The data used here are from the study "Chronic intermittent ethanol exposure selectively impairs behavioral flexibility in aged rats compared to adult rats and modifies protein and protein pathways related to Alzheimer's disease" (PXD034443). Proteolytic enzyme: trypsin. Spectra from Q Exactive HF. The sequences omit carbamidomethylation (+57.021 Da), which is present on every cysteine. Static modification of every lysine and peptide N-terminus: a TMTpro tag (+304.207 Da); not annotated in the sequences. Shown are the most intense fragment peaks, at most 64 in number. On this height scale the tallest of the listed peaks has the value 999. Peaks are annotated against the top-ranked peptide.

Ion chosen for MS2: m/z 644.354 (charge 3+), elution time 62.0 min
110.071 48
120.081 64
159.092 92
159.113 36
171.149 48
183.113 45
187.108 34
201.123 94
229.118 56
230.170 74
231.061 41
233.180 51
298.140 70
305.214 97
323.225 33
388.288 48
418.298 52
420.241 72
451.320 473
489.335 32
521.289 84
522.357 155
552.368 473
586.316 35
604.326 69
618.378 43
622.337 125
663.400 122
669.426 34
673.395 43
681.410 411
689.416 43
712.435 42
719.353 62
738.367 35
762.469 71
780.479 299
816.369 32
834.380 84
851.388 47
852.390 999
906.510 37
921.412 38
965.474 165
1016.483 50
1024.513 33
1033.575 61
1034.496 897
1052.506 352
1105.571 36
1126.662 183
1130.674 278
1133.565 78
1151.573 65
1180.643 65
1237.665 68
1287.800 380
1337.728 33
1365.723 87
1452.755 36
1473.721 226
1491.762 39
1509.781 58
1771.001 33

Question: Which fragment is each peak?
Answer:
m/z 159.11: internal-SV-CO
m/z 183.11: internal-LS-H2O
m/z 187.11: internal-SV
m/z 201.12: internal-LS
m/z 229.12: internal-DL
m/z 231.06: internal-DD
m/z 305.21: intact tag
m/z 420.24: b1+
m/z 451.32: y1+
m/z 521.29: b2+
m/z 552.37: y2+
m/z 604.33: b3-H2O+
m/z 622.34: b3+
m/z 663.40: y3-H2O+
m/z 681.41: y3+
m/z 719.35: b4-H2O+
m/z 762.47: y4-H2O+
m/z 780.48: y4+
m/z 834.38: b5-H2O+
m/z 852.39: b5+
m/z 965.47: b6+
m/z 1024.51: a7+
m/z 1034.50: b7-H2O+
m/z 1052.51: b7+
m/z 1133.57: b8-H2O+
m/z 1151.57: b8+

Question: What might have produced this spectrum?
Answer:
* DTTDDLSVVETK: confident, 99%

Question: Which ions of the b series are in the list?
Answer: b1, b2, b3, b5, b6, b7 and b8.

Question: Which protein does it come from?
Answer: Gap junction protein (Gjc3, F1LPT0), residues 243 to 254.

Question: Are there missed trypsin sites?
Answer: No missed sites.